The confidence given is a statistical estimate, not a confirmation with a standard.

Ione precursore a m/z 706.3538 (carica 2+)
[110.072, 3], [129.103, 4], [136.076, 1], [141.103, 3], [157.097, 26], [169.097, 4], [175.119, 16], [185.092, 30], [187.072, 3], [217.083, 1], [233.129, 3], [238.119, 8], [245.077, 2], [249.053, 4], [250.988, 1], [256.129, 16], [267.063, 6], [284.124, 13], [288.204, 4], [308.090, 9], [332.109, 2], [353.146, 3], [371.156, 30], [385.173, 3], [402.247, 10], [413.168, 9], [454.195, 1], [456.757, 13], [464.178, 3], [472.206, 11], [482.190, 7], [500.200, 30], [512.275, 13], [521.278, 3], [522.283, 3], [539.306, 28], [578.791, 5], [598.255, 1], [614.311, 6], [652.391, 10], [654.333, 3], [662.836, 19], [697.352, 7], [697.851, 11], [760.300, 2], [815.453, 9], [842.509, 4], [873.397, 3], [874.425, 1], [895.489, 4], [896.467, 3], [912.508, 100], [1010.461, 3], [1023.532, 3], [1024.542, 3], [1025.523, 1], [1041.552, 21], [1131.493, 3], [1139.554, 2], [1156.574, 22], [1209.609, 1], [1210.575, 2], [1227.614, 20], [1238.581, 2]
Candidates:
1) SPADEPYIHNIR [99%]
Error: +2.7 ppm
Explained intensity: 90%
Cleavages seen: 11 of 11
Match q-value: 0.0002
Observed mass: 1410.693 Da
Order taken from the database: none
Peak identities: H immonium = 110.072, Y immonium = 136.076, int(PA-CO) = 141.103, a2 = 157.097, int(PA) = 169.097, y1 = 175.119, b2 = 185.092, int(AD) = 187.072, int(DE-CO) = 217.083, b3-H2O = 238.119, int(DE) = 245.077, b3 = 256.129, int(PAD) = 284.124, y2 = 288.204, b4-H2O = 353.146, b4 = 371.156, y3 = 402.247, int(PADE) = 413.168, y7²⁺ = 456.757, a5 = 472.206, b5-H2O = 482.190, b5 = 500.200, y8-H2O²⁺ = 512.275, y8²⁺ = 521.278, y4-NH3 = 522.283, y4 = 539.306, y9²⁺ = 578.791, y10²⁺ = 614.311, y5 = 652.391, y11²⁺ = 662.836, prec-H2O²⁺ = 697.352, prec-H2O²⁺ iso1 = 697.851, y6 = 815.453, b8 = 873.397, y7 = 912.508, b9 = 1010.461, y8-H2O = 1023.532, y8-H2O iso1 = 1024.542, y8 = 1041.552, y9-NH3 = 1139.554, y9 = 1156.574, y10-H2O = 1209.609, y10 = 1227.614

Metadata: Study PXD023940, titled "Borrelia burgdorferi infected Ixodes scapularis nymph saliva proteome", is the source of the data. Cleaved with trypsin. The instrument was Q Exactive.